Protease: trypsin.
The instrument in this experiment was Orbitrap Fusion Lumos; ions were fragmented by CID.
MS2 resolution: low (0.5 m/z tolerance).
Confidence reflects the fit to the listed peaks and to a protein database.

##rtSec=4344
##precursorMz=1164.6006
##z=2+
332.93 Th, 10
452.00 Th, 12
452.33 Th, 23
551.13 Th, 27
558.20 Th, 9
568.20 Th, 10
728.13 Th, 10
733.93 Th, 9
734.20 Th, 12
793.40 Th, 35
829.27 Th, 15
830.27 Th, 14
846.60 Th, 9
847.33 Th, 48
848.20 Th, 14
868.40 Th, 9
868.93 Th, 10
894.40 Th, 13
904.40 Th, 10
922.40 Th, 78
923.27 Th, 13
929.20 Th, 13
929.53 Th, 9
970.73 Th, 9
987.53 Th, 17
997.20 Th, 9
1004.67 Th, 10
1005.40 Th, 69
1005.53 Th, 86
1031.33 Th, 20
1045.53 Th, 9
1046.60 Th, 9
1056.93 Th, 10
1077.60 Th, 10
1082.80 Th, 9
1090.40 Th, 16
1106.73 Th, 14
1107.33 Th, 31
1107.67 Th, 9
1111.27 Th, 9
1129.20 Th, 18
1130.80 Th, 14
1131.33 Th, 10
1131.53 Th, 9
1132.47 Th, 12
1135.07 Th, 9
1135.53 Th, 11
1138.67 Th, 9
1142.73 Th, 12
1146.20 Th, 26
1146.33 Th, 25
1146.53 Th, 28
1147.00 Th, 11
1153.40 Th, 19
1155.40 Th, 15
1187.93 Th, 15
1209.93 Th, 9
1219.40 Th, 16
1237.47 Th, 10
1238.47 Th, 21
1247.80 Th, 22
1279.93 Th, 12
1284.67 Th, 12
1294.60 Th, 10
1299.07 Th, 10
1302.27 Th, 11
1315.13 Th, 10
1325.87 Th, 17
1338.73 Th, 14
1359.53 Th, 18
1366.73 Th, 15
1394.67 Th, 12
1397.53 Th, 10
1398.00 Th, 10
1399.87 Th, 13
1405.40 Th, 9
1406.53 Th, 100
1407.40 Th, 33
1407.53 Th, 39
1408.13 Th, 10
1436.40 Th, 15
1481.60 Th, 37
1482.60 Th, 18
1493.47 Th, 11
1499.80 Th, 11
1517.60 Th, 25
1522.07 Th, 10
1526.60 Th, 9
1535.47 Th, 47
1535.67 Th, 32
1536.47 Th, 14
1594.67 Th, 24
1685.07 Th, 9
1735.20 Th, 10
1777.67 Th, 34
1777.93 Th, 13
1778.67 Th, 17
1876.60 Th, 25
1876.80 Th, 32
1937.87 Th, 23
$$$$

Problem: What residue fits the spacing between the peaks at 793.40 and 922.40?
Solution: The gap amounts to 129.00; the matching residue is glutamate (E) at residue mass 129.04.

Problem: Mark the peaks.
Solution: 734.20 = y_6, 847.33 = y_7, 1238.47 = y_10, 1406.53 = y_12, 1535.47 = y_13, 1777.67 = y_14, 1876.80 = y_15, 551.13 = b_2, 793.40 = b_3, 922.40 = b_4, 1090.40 = b_6, 1237.47 = b_7, 1366.73 = b_8, 1481.60 = b_9, 1594.67 = b_10, 1937.87 = b_13, 1077.60 = b_15^2+, 829.27 = y_7-H2O, 1517.60 = y_13-H2O, 904.40 = b_4-H2O, 894.40 = a_4, 1155.40 = precursor-H2O^2+, 848.20 = y_7 isotope, 923.27 = b_4 isotope, 1407.40 = y_12 isotope, 1482.60 = b_9 isotope

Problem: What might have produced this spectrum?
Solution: [TMTpro]-FVK[Glutaryl]EPAFEDITLESER (confidence 0.90)

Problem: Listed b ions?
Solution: b2, b3, b4, b6, b7, b8, b9, b10, b13 and b15.

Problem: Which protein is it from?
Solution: Pre-mRNA-processing factor 40 homolog A (PRPF40A, O75400), residues 774 to 789.